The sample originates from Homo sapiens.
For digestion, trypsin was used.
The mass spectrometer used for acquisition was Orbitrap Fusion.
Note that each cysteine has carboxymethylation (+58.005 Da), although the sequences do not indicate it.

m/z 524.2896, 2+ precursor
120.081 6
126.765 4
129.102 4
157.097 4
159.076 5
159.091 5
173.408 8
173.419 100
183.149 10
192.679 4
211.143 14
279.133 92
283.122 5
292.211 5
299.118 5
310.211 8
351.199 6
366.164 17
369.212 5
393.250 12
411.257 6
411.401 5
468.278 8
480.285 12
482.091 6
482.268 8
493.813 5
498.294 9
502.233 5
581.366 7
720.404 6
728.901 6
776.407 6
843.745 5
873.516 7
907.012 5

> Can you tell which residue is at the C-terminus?
It is tyrosine (Y).

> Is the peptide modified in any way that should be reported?
None to report.

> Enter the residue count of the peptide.
Length: 10 residues.

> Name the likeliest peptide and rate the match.
TGIPIVTSPY
Reliability: 0.99

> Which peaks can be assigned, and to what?
279.133 y(2), 366.164 y(3), 498.294 int. PIVTS, 310.211 int. PIV, 581.366 b(6), 411.257 int. PIVT, 351.199 b(4)-18, 776.407 y(7), 159.076 b(2), 369.212 b(4)

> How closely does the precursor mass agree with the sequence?
Calculated m/z: 524.2897; error: -0.2 ppm.

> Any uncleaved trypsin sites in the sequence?
None were missed.